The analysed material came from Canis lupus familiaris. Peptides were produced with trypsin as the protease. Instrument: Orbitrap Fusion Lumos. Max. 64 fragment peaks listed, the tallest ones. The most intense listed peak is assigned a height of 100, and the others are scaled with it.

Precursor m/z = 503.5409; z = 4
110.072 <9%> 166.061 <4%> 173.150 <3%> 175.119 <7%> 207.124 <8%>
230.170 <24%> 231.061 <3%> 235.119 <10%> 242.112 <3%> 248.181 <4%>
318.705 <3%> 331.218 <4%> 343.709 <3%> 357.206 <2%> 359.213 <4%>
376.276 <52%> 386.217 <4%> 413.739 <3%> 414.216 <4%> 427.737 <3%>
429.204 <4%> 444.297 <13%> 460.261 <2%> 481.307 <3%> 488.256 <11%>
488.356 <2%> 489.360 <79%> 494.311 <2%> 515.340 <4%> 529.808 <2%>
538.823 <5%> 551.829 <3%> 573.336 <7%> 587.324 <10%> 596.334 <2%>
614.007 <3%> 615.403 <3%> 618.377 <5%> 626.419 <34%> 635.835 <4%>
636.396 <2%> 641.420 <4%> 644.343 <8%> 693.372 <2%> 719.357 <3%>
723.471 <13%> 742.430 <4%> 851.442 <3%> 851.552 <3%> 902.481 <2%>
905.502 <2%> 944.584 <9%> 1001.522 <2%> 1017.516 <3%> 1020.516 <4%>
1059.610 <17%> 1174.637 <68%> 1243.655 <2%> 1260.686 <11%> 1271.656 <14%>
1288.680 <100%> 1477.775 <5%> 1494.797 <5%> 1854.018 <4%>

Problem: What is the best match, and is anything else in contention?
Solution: (tmt)-EEVK(tmt)DDNPHLK(tmt)
Confidence: 0.99

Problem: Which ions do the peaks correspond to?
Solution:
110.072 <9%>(imm. H) 166.061 <4%>(?) 173.150 <3%>(?) 175.119 <7%>(?) 207.124 <8%>(int PH-CO)
230.170 <24%>(intact tag) 231.061 <3%>(int DD) 235.119 <10%>(int PH) 242.112 <3%>(?) 248.181 <4%>(?)
318.705 <3%>(?) 331.218 <4%>(a1) 343.709 <3%>(?) 357.206 <2%>(?) 359.213 <4%>(b1)
376.276 <52%>(y1) 386.217 <4%>(?) 413.739 <3%>(?) 414.216 <4%>(?) 427.737 <3%>(?)
429.204 <4%>(?) 444.297 <13%>(?) 460.261 <2%>(a2) 481.307 <3%>(?) 488.256 <11%>(b2)
488.356 <2%>(?) 489.360 <79%>(y2) 494.311 <2%>(?) 515.340 <4%>(?) 529.808 <2%>(?)
538.823 <5%>(?) 551.829 <3%>(?) 573.336 <7%>(?) 587.324 <10%>(b3) 596.334 <2%>(?)
614.007 <3%>(?) 615.403 <3%>(?) 618.377 <5%>(?) 626.419 <34%>(y3) 635.835 <4%>(b7-H2O²⁺)
636.396 <2%>(?) 641.420 <4%>(?) 644.343 <8%>(?) 693.372 <2%>(b8²⁺) 719.357 <3%>(?)
723.471 <13%>(y4) 742.430 <4%>(?) 851.442 <3%>(?) 851.552 <3%>(?) 902.481 <2%>(?)
905.502 <2%>(?) 944.584 <9%>(b4) 1001.522 <2%>(?) 1017.516 <3%>(?) 1020.516 <4%>(?)
1059.610 <17%>(b5) 1174.637 <68%>(b6) 1243.655 <2%>(?) 1260.686 <11%>(a7) 1271.656 <14%>(b7-NH3)
1288.680 <100%>(b7) 1477.775 <5%>(?) 1494.797 <5%>(?) 1854.018 <4%>(?)

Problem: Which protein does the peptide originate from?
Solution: GrpE protein homolog (GRPEL1, A0A8I3N3U8), residues 141 to 151.